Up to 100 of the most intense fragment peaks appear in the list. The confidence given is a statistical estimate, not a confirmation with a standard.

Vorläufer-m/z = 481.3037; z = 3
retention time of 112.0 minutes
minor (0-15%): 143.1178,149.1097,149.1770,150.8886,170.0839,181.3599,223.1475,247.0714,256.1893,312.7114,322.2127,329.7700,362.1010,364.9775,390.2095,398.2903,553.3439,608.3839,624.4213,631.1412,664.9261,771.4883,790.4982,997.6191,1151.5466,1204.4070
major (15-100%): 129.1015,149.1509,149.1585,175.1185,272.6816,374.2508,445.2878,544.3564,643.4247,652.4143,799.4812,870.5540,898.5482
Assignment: [Acetyl]-ALLRGVFVVAAKR [secure]
Modifications: acetylation on the N-terminus; Formula: C67H116N20O15; Mass error: -2.5 ppm; Matched intensity: 76%; Bond coverage: 9 of 12; From protein: 3-ketoacyl-CoA thiolase, mitochondrial (ACAA2, P42765); Organism: Homo sapiens; Neutral mass: 1440.889 Da; Order taken from the database: L3-G5, A11-K12
Fragment matches: 445.2878 = y4, 544.3564 = y5, 799.4812 = b7, 898.5482 = b8, 652.4143 = b6, 374.2508 = y3, 643.4247 = y6, 175.1185 = y1, 272.6816 = y5²⁺, 870.5540 = a8, 771.4883 = a7, 624.4213 = a6, 664.9261 = y12²⁺, 223.1475 = y4²⁺, 790.4982 = y7, 553.3439 = b5, 608.3839 = y11²⁺, 997.6191 = b9, 322.2127 = y6²⁺

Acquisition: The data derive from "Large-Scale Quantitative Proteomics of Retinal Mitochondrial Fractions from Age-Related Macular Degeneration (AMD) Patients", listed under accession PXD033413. Taxonomy: Homo sapiens. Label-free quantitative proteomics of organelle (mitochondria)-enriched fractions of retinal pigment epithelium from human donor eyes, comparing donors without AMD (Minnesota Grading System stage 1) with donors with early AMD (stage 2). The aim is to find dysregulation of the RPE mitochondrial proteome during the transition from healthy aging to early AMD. Sample conditions: material: retinal pigment epithelium, organelle-enriched fraction; clinical group: no AMD (Minnesota Grading System stage 1). Enzyme: trypsin. The mass spectrometer was Orbitrap Fusion Lumos.